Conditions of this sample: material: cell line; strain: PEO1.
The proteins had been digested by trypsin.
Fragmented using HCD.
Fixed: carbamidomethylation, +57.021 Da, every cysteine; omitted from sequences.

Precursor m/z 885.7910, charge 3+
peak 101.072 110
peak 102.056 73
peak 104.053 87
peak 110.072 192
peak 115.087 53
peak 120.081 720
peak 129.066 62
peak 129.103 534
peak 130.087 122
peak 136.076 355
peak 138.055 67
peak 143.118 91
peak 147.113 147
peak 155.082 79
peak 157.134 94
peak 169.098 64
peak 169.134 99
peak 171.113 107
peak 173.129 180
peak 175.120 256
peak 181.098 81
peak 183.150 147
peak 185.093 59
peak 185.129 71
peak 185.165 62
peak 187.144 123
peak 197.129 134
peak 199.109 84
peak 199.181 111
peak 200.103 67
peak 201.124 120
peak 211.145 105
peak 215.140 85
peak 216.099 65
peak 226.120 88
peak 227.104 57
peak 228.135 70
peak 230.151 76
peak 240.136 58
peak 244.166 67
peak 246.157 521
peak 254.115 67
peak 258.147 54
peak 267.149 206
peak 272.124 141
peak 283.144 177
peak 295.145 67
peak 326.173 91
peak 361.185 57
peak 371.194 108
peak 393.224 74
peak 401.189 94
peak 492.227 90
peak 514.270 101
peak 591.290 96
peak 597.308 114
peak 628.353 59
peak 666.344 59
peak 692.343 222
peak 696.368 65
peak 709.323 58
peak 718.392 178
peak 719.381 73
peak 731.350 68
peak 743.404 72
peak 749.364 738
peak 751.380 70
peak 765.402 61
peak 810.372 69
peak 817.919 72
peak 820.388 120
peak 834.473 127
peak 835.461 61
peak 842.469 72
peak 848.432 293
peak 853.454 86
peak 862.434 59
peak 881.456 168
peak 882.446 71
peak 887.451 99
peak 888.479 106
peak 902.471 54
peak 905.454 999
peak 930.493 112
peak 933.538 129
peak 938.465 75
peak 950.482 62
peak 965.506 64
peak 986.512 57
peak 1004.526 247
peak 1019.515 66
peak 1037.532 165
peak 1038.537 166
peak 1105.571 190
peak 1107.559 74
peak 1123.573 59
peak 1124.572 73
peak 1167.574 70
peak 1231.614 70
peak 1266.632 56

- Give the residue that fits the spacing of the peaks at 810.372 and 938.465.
  For a gap of 128.093, the match is lysine (K), with residue mass 128.095.

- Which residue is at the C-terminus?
  Arginine, written R.

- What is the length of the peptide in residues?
  It contains 25 residues.

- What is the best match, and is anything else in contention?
  FFDGELTKVPTMALTVGVGTVMDAR
Probability correct: 99%
Other candidates: nothing close

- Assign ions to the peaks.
  y9+ at 905.454, y7+ at 749.364, imm F at 120.081, y2+ at 246.157, y8+ at 848.432, y1+ at 175.120, y10+ at 1004.526, y6+ at 692.343, a2+ at 267.149, y11+ at 1105.571, int TV-CO at 173.129, b9+ isotope at 1038.537, b9+ at 1037.532, int VP at 197.129, int LT-CO at 187.144, int TV at 201.124, int PT-CO at 171.113, int PTMAL at 514.270, int VP-CO at 169.134, y9-H2O+ at 887.451, y5+ at 591.290, int AL-CO at 157.134, int PTMA at 401.189, y4+ at 492.227, imm M at 104.053, int LT at 215.140, int PT at 199.109, y3++ at 181.098, int TK at 230.151, b8+ at 938.465, imm E at 102.056, b15-NH3++ at 817.919, int AL at 185.129, b7+ at 810.372, y7-H2O+ at 731.350, b2+ at 295.145, b9-H2O+ at 1019.515, y19-NH3++ at 965.506, int TVG-H2O at 240.136, b6+ at 709.323, y10-H2O+ at 986.512, y3+ at 361.185, int TVG at 258.147

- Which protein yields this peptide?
  Glucosamine-6-phosphate deaminase 1 (GNPDA1, P46926), residues 173 to 197.